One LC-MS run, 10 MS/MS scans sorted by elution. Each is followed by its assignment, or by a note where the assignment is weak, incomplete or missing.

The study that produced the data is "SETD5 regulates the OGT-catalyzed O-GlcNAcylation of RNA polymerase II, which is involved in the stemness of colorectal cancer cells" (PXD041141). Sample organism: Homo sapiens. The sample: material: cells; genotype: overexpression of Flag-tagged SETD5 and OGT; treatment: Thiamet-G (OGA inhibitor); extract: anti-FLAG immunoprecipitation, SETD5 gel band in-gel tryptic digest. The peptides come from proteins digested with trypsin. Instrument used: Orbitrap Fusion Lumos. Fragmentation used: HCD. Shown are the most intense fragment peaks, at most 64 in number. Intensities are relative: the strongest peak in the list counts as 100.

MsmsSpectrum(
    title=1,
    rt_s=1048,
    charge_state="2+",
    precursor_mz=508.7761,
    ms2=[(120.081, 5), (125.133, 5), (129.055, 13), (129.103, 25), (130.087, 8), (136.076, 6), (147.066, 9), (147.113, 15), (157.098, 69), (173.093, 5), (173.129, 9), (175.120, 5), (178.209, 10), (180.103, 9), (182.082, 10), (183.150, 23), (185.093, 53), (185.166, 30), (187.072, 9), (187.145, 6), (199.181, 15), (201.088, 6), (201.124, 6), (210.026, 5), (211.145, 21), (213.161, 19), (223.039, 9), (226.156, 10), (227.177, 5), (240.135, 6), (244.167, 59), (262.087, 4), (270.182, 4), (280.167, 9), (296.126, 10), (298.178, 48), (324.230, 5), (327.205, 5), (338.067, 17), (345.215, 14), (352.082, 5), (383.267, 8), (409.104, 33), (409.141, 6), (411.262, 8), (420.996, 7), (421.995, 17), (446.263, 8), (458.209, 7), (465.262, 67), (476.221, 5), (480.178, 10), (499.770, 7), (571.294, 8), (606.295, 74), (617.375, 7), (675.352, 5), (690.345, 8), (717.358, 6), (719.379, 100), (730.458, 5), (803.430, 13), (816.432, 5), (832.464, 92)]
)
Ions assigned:
719.379 y6
832.464 y7
606.295 y5
157.098 a2
465.262 y8++
244.167 y2
185.093 b2
298.178 b3
129.103 y1-H2O
183.150 int. PL-CO
211.145 int. PL
199.181 int. LI-CO
147.113 y1
345.215 y3
226.156 y2-H2O
280.167 b3-H2O
130.087 y1-NH3
446.263 y4
571.294 b5
411.262 b4
383.267 a4
499.770 p-H2O++
327.205 y3-H2O
227.177 int. LI
476.221 int. IC(cam)TT
324.230 int. PLI
262.087 int. C(cam)T
270.182 a3
Best hit: SPLIC(cam)TTPK
Probability: 99%
Close rivals: nothing close

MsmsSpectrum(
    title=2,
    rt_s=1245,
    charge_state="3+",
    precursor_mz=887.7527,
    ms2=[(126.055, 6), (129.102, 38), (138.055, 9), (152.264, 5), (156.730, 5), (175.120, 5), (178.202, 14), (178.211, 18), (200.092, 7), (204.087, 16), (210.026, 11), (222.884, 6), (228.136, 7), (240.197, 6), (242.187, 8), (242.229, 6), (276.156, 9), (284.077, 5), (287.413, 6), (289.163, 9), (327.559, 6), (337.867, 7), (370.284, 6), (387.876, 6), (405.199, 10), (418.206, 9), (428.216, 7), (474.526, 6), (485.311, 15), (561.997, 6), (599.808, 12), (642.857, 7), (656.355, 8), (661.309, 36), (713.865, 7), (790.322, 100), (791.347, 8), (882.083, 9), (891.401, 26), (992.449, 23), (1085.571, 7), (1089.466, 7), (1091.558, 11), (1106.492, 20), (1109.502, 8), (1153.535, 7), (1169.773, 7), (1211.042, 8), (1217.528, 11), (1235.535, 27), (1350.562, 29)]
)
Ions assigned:
661.309 y5
1350.562 y11
1235.535 y10
891.401 y7
992.449 y8
1106.492 y9
485.311 b4
599.808 b11++
1217.528 y10-H2O
418.206 y3
882.083 p-NH3+++
289.163 y2
656.355 b12++
242.187 b2
1089.466 y9-NH3
713.865 b13++
228.136 int. NL
428.216 int. KN(deam)SP
370.284 b3
175.120 y1
Best hit: KIKN(deam)SPSEAQNLDENTTEGWENR
Probability: 90%
Close rivals: KIKNSPSEAQN(deam)LDENTTEGWENR, probability 5%
Too few site-determining ions to place the modification firmly.

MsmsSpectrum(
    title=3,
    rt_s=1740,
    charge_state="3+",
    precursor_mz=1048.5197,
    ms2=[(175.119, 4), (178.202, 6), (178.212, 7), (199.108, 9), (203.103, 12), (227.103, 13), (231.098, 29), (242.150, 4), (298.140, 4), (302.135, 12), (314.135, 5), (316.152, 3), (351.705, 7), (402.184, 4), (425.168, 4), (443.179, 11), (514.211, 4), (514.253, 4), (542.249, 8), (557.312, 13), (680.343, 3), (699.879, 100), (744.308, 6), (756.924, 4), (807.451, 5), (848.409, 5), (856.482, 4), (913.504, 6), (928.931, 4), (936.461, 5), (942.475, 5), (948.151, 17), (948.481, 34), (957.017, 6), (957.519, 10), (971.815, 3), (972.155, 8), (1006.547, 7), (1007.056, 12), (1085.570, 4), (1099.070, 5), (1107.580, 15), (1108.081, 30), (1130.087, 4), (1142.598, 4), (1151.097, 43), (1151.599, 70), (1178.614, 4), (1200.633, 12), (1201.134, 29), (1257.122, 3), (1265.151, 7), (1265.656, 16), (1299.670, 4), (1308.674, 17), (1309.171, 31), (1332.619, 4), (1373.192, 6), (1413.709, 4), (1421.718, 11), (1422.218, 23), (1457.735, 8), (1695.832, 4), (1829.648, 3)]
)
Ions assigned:
699.879 y13++
1151.599 y22++ iso1
1151.097 y22++
948.481 y27+++ iso1
1309.171 y25++ iso1
1108.081 y21++ iso1
1201.134 y23++ iso1
231.098 b2
1422.218 y27++ iso1
1308.674 y25++
948.151 y27+++
1265.656 y24++ iso1
1107.580 y21++
227.103 int. PE
557.312 y10++
302.135 b3
1200.633 y23++
1007.056 y19++ iso1
203.103 a2
1421.718 y27++
443.179 int. PESE
957.519 y18++ iso1
199.108 int. TP
542.249 int. PESEV
351.705 y6++
1265.151 y24++
1006.547 y19++
1373.192 y26++
744.308 b7
913.504 y17++
957.017 y18++
1099.070 y21-NH3++
314.135 int. PES
175.119 y1
298.140 int. EAP
1299.670 y25-H2O++
856.482 y16++
316.152 int. SEV
Best hit: TEAPESEVSN(deam)SVSNVTIPSTPQSVGVNTRR
Probability: 90%
Close rivals: nothing close

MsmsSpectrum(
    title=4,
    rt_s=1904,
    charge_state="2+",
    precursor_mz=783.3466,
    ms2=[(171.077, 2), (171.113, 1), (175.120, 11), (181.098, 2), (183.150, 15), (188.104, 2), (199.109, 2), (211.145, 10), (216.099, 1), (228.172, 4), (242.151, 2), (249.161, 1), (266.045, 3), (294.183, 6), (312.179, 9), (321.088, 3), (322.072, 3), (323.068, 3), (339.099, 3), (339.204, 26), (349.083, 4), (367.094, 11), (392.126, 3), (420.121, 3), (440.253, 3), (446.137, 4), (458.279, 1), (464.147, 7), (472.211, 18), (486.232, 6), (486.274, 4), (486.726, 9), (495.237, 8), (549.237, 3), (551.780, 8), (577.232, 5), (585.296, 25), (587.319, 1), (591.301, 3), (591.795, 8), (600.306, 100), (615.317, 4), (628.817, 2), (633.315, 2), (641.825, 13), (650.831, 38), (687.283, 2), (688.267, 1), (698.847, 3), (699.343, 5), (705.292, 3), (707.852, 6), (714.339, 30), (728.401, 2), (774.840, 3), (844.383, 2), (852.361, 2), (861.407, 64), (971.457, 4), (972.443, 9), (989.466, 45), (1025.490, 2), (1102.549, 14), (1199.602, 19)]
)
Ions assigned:
600.306 y9++
861.407 y6
989.466 y7
650.831 y10++
714.339 y5
339.204 int. PLQ
585.296 y4
1199.602 y9
472.211 y3
183.150 int. PL-CO
1102.549 y8
641.825 y10-H2O++
175.120 y1
367.094 b3
211.145 int. PL
972.443 y7-NH3
312.179 y2
486.726 y7-NH3++
591.795 y9-NH3++
551.780 y8++
495.237 y7++
464.147 b4
486.232 y7-H2O++
707.852 y11++
699.343 y11-NH3++
577.232 b5
349.083 b3-H2O
971.457 y7-H2O
446.137 b4-H2O
486.274 int. PLQF
615.317 int. PLQFE
266.045 b2
339.099 a3
698.847 y11-H2O++
549.237 a5
440.253 int. TPLQ
591.301 y9-H2O++
774.840 p-NH3++
705.292 b6
844.383 y6-NH3
181.098 int. TP-H2O
188.104 int. NT-CO
852.361 b7
199.109 int. TP
687.283 b6-H2O
728.401 int. PLQFEL
242.151 int. LQ
216.099 int. NT
171.113 int. TP-CO
688.267 b6-NH3
Best hit: C(triox)NTPLQFELC(cam)HR
Probability: 90%
Close rivals: nothing close

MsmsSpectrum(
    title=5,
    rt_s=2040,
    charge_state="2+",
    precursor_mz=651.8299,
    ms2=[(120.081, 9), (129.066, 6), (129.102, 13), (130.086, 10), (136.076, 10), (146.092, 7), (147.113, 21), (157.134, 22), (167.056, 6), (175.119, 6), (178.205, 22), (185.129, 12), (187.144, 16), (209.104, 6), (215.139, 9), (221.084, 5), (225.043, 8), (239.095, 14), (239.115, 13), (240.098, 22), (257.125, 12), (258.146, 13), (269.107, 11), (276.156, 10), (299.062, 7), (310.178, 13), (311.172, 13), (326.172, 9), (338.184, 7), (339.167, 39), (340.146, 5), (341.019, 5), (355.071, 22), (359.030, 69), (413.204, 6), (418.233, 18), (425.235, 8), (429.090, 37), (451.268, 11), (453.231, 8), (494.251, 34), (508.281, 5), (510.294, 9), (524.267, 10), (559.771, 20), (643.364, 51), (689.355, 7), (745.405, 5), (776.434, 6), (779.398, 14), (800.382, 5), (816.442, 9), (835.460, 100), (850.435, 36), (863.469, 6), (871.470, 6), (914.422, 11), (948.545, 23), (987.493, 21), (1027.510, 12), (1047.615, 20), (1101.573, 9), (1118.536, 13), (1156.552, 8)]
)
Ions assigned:
850.435 y7
494.251 y8++
157.134 a2
987.493 y8
147.113 y1
559.771 y9++
779.398 y6
129.102 y1-H2O
1118.536 y9
258.146 y2-H2O
1027.510 b9
185.129 b2
914.422 b8
130.086 y1-NH3
524.267 b5
276.156 y2
120.081 Imm-F
453.231 b4
425.235 a4
1156.552 b10
340.146 int. MHA
800.382 b7
Best hit: AIMHAFENLEK
Probability: 99%
Close rivals: nothing close

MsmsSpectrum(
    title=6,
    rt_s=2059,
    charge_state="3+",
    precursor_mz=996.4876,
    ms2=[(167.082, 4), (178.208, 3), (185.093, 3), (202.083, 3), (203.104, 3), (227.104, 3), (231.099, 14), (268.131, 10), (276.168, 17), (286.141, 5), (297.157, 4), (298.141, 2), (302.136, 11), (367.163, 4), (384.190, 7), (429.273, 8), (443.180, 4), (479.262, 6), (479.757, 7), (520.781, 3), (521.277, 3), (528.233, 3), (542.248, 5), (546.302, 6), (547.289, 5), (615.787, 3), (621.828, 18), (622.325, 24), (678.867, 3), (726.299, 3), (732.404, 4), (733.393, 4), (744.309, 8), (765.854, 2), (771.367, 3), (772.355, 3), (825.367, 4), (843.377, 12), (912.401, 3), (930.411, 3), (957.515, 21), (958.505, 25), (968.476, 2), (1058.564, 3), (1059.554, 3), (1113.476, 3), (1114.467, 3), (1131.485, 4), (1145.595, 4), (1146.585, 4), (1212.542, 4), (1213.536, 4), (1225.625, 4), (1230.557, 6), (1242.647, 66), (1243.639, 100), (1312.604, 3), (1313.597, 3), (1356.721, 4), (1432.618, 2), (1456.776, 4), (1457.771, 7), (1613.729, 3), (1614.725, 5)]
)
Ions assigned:
1243.639 y12
958.505 y9
622.325 y12++
276.168 y2
231.099 b2
843.377 b8
302.136 b3
268.131 int. PST-H2O
744.309 b7
1457.771 y14
479.757 y9++
1230.557 b12
542.248 int. PESEV
547.289 y5
286.141 int. PST
1614.725 b16-NH3
1146.585 y11
1356.721 y13
1213.536 b12-NH3
1225.625 y12-H2O
825.367 b8-H2O
733.393 y7
1131.485 b11
1212.542 b12-H2O
443.180 int. PESE
167.082 int. PS-H2O
1059.554 y10
1114.467 b11-NH3
528.233 b5
930.411 b9
202.083 int. SN
521.277 y10-H2O++
1613.729 b16-H2O
1113.476 b11-H2O
203.104 a2
678.867 y13++
726.299 b7-H2O
185.093 int. PS
227.104 int. PE
912.401 b9-H2O
298.141 int. EAP
Best hit: TEAPESEVSNSVSNVTIPSTPQSVGVN(deam)TR
Probability: 75%
Close rivals: TEAPESEVSNSVSNVTIPSTPQ(deam)SVGVNTR, probability 20%
Too few site-determining ions to place the modification firmly.

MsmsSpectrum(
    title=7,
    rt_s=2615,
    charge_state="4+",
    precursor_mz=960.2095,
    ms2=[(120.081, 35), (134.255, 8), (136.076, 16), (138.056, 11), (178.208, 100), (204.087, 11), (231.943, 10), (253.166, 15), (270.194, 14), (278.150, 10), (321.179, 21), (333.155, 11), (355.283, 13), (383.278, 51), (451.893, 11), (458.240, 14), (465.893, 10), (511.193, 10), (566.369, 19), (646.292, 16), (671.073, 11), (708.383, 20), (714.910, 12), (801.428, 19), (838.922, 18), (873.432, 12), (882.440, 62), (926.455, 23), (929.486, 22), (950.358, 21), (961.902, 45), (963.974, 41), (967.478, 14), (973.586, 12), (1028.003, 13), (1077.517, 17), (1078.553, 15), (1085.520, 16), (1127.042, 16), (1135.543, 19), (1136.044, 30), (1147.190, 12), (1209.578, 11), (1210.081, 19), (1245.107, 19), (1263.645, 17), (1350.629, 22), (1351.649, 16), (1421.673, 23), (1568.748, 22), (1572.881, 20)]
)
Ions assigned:
882.440 y16++
383.278 b3
963.974 y17++
120.081 Imm-F
1136.044 y20++ iso1
1421.673 b11
929.486 b7
1350.629 b10
1568.748 b12
321.179 y3
708.383 y6
1135.543 y20++
801.428 b6
838.922 y15++
1263.645 y11
136.076 Imm-Y
1127.042 y20-NH3++
1078.553 y9
253.166 b2-NH3
270.194 b2
458.240 y4
1028.003 y18++
355.283 a3
873.432 y16-H2O++
Best hit: IRLW(ox)TDQYEEAFTNQYSADVQNALEQHLHSSK
Probability: 70%
Close rivals: nothing close

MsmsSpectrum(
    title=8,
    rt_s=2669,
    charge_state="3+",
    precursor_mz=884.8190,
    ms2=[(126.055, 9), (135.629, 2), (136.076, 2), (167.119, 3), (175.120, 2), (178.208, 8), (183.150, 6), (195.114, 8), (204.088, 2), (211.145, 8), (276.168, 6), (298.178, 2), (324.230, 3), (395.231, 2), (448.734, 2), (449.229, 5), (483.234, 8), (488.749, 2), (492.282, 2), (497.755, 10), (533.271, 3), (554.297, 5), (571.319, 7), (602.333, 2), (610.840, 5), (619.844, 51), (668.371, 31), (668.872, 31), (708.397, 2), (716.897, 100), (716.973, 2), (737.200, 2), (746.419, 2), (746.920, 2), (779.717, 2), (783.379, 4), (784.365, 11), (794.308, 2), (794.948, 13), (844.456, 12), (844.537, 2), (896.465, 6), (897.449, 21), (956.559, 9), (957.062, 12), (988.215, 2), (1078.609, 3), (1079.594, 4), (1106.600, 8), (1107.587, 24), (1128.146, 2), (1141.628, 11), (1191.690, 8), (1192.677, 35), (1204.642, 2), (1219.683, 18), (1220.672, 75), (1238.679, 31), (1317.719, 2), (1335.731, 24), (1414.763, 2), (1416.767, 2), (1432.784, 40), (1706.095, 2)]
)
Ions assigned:
716.897 y14++
1220.672 b11
619.844 y12++
1432.784 y14
1192.677 a11
668.872 y13++ iso1
1238.679 y12
668.371 y13++
1107.587 b10
1335.731 y13
897.449 b8
844.456 y8
1141.628 y11
784.365 b7
497.755 b9++
211.145 int. LP
483.234 b4
195.114 int. PP
571.319 y11++
276.168 y2
183.150 int. LP-CO
554.297 b10++
449.229 b8++
610.840 b11++
1079.594 a10
324.230 int. LPL
167.119 int. PP-CO
533.271 y5
395.231 int. PPSL
1317.719 b12
298.178 int. PSL
488.749 b9-H2O++
492.282 int. PPPSL
175.120 y1
Best hit: RNPN(deam)ATELPLLPPPPSLPTIGAETR
Probability: 55%
Close rivals: RN(deam)PNATELPLLPPPPSLPTIGAETR, probability 40%
Too few site-determining ions to place the modification firmly.

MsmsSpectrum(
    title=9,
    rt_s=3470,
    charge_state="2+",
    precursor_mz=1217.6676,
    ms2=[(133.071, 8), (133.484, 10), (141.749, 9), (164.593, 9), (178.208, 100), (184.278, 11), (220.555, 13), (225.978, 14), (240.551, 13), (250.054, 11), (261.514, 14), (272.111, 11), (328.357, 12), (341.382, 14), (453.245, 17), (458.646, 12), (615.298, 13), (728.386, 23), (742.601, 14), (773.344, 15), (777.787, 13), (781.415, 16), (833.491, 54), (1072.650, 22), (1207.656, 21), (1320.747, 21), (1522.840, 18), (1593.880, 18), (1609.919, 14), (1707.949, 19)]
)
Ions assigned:
833.491 y8
728.386 b7
1207.656 y11
1320.747 y12
1593.880 y15
1522.840 y14
453.245 y4
Best hit: ITTDPTVLATTLNM(ox)LPGLIHSPL
Probability: 90%
Close rivals: nothing close

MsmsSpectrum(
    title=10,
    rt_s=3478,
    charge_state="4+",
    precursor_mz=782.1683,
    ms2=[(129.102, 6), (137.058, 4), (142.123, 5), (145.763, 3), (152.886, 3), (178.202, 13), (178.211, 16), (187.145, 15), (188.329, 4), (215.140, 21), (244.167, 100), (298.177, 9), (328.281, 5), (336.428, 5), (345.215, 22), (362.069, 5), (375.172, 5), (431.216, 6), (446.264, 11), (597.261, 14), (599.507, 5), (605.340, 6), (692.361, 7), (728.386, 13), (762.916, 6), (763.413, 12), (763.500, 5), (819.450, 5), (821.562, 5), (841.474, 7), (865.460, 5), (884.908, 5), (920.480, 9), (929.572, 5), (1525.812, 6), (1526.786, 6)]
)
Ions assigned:
244.167 y2
345.215 y3
215.140 b2
187.145 a2
597.261 y5
728.386 b7
446.264 y4
920.480 y8
298.177 b3-H2O
841.474 b8
129.102 y1-H2O
762.916 y14++
431.216 b4
605.340 int. PGLIHS
819.450 y15++
375.172 int. LNM(ox)
Best hit: ITTDPTVLATTLNM(ox)LPGLIHSPLIC(triox)TTPK
Probability: 40%
Close rivals: nothing close